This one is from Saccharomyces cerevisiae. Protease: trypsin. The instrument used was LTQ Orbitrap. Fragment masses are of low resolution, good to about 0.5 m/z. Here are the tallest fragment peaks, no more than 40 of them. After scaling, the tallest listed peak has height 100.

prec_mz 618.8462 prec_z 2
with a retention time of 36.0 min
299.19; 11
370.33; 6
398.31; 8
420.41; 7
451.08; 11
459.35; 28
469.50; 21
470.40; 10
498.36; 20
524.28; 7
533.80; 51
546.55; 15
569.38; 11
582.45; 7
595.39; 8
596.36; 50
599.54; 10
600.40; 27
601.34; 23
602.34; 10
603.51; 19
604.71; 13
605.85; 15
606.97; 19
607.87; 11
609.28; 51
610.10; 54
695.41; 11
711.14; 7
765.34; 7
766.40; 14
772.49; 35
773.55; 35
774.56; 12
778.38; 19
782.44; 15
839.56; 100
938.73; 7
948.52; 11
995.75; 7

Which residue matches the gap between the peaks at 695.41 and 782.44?
The residue matching the gap of 87.03 is serine (S), residue mass 87.03.

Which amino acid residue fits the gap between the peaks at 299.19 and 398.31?
Delta = 99.12; match: valine (V) (residue mass 99.07).

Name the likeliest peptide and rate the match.
VAAGVGSVHGINR (99%)

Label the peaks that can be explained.
299.19: b4; 370.33: a5; 398.31: b5; 420.41: y8^2; 459.35: y4; 498.36: y10^2; 524.28: b7-H2O; 533.80: y11^2; 569.38: y12^2; 596.36: y5; 610.10: precursor-H2O^2; 695.41: y6; 765.34: y7-NH3; 778.38: b9; 782.44: y7; 839.56: y8; 938.73: y9; 948.52: b11; 995.75: y10

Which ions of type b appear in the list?
b4, b5, b9 and b11.